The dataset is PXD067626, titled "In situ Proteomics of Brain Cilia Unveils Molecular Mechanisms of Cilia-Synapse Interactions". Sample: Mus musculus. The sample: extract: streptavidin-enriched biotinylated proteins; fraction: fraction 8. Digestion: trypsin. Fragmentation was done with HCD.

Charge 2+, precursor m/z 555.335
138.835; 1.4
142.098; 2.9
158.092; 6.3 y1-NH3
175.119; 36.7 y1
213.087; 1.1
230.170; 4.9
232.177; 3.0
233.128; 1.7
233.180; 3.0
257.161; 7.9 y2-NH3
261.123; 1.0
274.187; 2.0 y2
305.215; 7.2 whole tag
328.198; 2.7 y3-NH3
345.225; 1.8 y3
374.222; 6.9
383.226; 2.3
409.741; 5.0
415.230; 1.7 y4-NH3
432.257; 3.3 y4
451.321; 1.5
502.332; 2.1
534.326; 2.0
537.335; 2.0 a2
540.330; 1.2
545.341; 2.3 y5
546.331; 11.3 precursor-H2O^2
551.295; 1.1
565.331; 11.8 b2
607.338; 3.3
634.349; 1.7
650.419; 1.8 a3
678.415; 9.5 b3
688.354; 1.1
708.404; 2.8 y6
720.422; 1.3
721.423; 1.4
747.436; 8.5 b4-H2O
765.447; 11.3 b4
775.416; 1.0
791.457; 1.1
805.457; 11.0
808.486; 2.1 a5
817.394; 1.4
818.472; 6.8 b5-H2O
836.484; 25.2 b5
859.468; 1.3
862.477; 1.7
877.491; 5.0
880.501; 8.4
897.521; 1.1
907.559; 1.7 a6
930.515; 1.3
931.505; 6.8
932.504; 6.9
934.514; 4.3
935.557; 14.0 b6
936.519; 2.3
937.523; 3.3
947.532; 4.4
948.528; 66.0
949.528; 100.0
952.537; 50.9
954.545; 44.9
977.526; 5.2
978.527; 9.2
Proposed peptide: (tmtpro)-PYLSAVR
Conf.: 99%
Lower-ranked matches: nothing close
Chemical formula: C45[13C]7H85N11[15N]2O13; Monoisotopic mass: 1108.6565 Da; Matched intensity: 32%; Backbone bonds with an ion: 6 of 6; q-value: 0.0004; From protein: Actin-related protein 2/3 complex subunit 4 (Arpc4, P59999); Measured neutral mass: 1108.655 Da; Residues the ladder does not order: none